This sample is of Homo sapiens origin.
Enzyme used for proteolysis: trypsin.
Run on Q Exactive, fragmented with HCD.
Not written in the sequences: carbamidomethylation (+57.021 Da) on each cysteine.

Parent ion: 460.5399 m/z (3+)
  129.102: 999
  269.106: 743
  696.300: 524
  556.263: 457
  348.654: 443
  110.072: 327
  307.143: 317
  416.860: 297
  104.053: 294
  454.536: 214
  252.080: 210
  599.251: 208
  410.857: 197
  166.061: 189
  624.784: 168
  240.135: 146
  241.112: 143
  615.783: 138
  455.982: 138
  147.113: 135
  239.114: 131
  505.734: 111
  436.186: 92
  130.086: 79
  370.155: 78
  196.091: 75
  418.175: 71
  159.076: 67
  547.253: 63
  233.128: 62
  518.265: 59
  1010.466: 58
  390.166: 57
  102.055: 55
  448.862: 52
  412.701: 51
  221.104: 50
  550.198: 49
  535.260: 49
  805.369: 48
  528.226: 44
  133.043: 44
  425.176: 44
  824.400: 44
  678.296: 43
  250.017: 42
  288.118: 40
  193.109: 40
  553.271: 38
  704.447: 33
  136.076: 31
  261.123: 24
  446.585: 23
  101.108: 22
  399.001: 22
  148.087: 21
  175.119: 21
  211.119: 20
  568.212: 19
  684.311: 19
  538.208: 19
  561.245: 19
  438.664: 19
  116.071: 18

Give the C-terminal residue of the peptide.
K (lysine).

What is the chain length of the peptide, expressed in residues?
Length: 11 residues.

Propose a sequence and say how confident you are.
MHTGEKPYECK, 0.99

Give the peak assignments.
immonium K (101.108), immonium E (102.055), immonium M (104.053), immonium H (110.072), y1-H2O (129.102), y1-NH3 (130.086), immonium C(cam) (133.043), immonium Y (136.076), y1 (147.113), internal TG (159.076), internal HT-CO (211.119), internal HT-H2O (221.104), internal PY-CO (233.128), internal HT (239.114), a2 (241.112), internal PY (261.123), b2 (269.106), internal TGE (288.118), y2 (307.143), y5++ (348.654), b3 (370.155), internal PYE (390.166), y6++ (412.701), y10+++ (416.860), y3-H2O (418.175), internal HTGE (425.176), y3 (436.186), prec-H2O+++ (454.536), y8++ (505.734), b5-H2O (538.208), y9-H2O++ (547.253), internal PYEC (550.198), y9++ (556.263), y4 (599.251), y10-H2O++ (615.783), y10++ (624.784), y5-H2O (678.296), b6 (684.311), y5 (696.300), y6 (824.400), y8 (1010.466)